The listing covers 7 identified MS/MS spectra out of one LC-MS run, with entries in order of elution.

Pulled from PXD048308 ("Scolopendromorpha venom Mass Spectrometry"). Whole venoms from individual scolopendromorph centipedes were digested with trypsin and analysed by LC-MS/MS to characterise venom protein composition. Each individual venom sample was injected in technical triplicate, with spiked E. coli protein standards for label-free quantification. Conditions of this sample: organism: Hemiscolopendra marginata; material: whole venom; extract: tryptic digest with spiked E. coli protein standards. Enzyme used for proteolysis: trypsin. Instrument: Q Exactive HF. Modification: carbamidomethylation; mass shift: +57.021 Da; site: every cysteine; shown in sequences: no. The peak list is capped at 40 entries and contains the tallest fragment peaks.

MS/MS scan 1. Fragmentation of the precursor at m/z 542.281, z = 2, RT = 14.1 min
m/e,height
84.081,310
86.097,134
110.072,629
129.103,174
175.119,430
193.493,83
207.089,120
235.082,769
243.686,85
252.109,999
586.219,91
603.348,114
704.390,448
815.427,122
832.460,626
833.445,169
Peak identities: {"y(1)": 175.119, "y(5)": 603.348, "y(6)": 704.390, "y(7)": 832.460, "b(2)": 252.109, "y(7)-NH3": 815.427, "b(2)-NH3": 235.082, "L/I immonium": 86.097, "H immonium": 110.072}
Peptide: NHQTSEIVR, probability 99%
Elemental formula: C44H74N16O16
Calculated monoisotopic mass: 1082.5469 Da
Backbone bonds with an ion: 4 of 8

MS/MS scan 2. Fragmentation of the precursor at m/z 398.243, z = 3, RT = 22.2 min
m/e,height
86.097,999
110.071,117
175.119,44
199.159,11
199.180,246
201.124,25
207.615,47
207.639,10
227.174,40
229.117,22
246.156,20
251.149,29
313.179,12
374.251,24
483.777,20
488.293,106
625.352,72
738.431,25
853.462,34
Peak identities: {"y(1)": 175.119, "y(2)": 246.156, "y(3)": 374.251, "y(4)": 488.293, "y(5)": 625.352, "y(5)++": 313.179, "y(6)": 738.431, "y(7)": 853.462, "y(8)++": 483.777, "b(2)": 227.174, "a(2)": 199.180, "int. LD-CO": 201.124, "int. LD": 229.117, "int. LH": 251.149, "L/I immonium": 86.097, "H immonium": 110.071}
Peptide: LILDLHNKAR, probability 99%
Elemental formula: C53H93N17O14
Calculated monoisotopic mass: 1191.7088 Da
Backbone bonds with an ion: 8 of 9

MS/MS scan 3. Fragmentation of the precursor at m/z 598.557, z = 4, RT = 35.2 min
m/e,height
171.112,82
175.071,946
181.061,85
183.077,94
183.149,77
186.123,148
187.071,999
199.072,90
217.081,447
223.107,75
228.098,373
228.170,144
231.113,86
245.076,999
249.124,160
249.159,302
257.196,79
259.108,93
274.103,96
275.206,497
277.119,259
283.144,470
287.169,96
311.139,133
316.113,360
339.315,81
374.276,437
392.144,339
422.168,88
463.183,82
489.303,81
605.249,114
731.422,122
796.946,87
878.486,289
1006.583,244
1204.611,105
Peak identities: {"y(2)": 275.206, "y(3)": 374.276, "y(4)": 489.303, "y(6)": 731.422, "y(7)": 878.486, "y(8)": 1006.583, "b(2)": 175.071, "y(2)-H2O": 257.196, "b(3)-H2O": 228.098, "int. SAD": 274.103, "int. TGK": 287.169, "int. ADE": 316.113, "int. DEF": 392.144, "int. ADEF": 463.183}
Peptide: SSADEFYLGETGKKFLEDVKK, probability 90%
Elemental formula: C108H167N25O36
Calculated monoisotopic mass: 2390.2006 Da
Backbone bonds with an ion: 7 of 20

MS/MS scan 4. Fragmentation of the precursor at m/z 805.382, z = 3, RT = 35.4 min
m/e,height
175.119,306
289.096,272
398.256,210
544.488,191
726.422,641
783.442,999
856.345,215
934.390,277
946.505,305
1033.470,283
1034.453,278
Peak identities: {"y(1)": 175.119, "y(7)": 726.422, "y(8)": 783.442, "y(9)": 946.505, "b(8)": 934.390, "b(9)": 1033.470, "int. CQ": 289.096}
Peptide: NADDRQAYVFCQYGPGGNILR, probability 90%
Elemental formula: C104H156N32O33S
Calculated monoisotopic mass: 2413.1233 Da
Backbone bonds with an ion: 6 of 20

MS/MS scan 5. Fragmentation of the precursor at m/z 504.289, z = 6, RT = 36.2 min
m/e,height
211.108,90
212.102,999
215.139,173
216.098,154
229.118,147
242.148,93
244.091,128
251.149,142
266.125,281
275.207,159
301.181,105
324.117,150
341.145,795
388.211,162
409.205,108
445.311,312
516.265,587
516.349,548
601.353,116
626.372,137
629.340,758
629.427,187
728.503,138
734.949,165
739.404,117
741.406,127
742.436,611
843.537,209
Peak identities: {"y(2)": 275.207, "y(4)": 445.311, "y(5)": 516.349, "y(6)": 629.427, "y(7)": 728.503, "y(8)": 843.537, "y(13)++": 734.949, "b(2)": 251.149, "b(3)": 388.211, "b(4)": 516.265, "b(5)": 629.340, "b(6)": 742.436, "a(5)": 601.353, "int. EV-H2O": 211.108, "int. PN": 212.102, "int. NE-CO": 216.098, "int. EV": 229.118, "int. QL": 242.148, "int. NE": 244.091, "int. HQ": 266.125, "int. PNE": 341.145, "int. PRFPK": 626.372, "int. PRFPKD": 741.406}
Peptide: LHHQLIPNEIEVEPRFPKDVLAGLKK, probability 90%
Elemental formula: C139H226N38O37
Calculated monoisotopic mass: 3019.6971 Da
Backbone bonds with an ion: 12 of 25

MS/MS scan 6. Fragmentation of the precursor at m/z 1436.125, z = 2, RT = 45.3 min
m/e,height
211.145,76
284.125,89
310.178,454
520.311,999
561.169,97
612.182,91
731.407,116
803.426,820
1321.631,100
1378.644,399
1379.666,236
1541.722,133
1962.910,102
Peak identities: {"y(2)": 310.178, "y(4)": 520.311, "y(7)": 803.426, "y(12)": 1321.631, "y(13)": 1378.644, "y(14)": 1541.722, "b(6)": 561.169, "int. PI": 211.145, "int. PGE": 284.125}
Peptide: SADDGDSYVFCLYGPSGNYPGEPIYK, probability 90%
Elemental formula: C129H179N29O44S
Calculated monoisotopic mass: 2870.2381 Da
Backbone bonds with an ion: 7 of 25

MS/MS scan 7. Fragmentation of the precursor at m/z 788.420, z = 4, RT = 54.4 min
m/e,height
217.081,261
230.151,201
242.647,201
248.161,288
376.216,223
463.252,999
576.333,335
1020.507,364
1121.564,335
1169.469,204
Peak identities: {"y(2)": 248.161, "y(3)": 376.216, "y(4)": 463.252, "y(5)": 576.333, "y(9)": 1020.507, "y(10)": 1121.564, "b(2)": 230.151, "int. SE": 217.081}
Peptide: TKLGDERFVDLAEIISELTSEEVISQTK, probability 90%
Elemental formula: C137H228N34O50
Calculated monoisotopic mass: 3149.6344 Da
Backbone bonds with an ion: 7 of 27